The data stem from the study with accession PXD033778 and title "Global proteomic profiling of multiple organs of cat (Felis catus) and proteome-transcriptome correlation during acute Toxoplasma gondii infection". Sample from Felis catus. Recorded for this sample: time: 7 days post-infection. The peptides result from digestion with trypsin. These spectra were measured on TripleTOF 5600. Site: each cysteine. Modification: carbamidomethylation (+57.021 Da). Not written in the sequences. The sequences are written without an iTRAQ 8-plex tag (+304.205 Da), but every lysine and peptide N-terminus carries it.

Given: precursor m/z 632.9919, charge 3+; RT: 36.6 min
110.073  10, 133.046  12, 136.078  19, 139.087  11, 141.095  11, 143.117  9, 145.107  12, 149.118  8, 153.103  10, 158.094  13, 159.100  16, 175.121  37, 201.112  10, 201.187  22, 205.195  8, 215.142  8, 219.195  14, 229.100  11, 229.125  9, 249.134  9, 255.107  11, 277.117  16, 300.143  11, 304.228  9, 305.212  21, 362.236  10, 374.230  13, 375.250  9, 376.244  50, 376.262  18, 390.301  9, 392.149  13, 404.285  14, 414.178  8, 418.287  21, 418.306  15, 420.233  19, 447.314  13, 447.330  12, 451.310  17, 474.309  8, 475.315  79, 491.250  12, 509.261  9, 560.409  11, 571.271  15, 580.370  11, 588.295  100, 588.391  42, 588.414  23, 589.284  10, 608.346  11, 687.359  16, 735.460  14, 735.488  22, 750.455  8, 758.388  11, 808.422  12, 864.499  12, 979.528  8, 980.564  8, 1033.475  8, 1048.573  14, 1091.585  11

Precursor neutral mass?
1895.954 Da = 3 × (m/z − 1.00728).

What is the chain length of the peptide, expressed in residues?
14 residues long.

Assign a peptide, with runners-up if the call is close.
AVIFEDCAVPMANR - 99%

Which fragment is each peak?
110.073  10 n/a, 133.046  12 n/a, 136.078  19 n/a, 139.087  11 n/a, 141.095  11 n/a, 143.117  9 n/a, 145.107  12 n/a, 149.118  8 n/a, 153.103  10 n/a, 158.094  13 y_1-NH3, 159.100  16 n/a, 175.121  37 y_1, 201.112  10 n/a, 201.187  22 n/a, 205.195  8 n/a, 215.142  8 n/a, 219.195  14 n/a, 229.100  11 n/a, 229.125  9 n/a, 249.134  9 n/a, 255.107  11 n/a, 277.117  16 int. FE, 300.143  11 n/a, 304.228  9 n/a, 305.212  21 n/a, 362.236  10 n/a, 374.230  13 n/a, 375.250  9 n/a, 376.244  50 b_1, 376.262  18 n/a, 390.301  9 n/a, 392.149  13 n/a, 404.285  14 n/a, 414.178  8 int. PMAN, 418.287  21 n/a, 418.306  15 n/a, 420.233  19 n/a, 447.314  13 n/a, 447.330  12 a_2, 451.310  17 n/a, 474.309  8 n/a, 475.315  79 b_2, 491.250  12 n/a, 509.261  9 n/a, 560.409  11 a_3, 571.271  15 y_5-NH3, 580.370  11 n/a, 588.295  100 y_5, 588.391  42 b_3, 588.414  23 n/a, 589.284  10 n/a, 608.346  11 n/a, 687.359  16 y_6, 735.460  14 b_4, 735.488  22 n/a, 750.455  8 n/a, 758.388  11 y_7, 808.422  12 n/a, 864.499  12 b_5, 979.528  8 b_6, 980.564  8 n/a, 1033.475  8 y_9, 1048.573  14 n/a, 1091.585  11 n/a

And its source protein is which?
Acyl-CoA dehydrogenase family member 8 (ACAD8, A0ABI7XAX1), residues 245 to 258.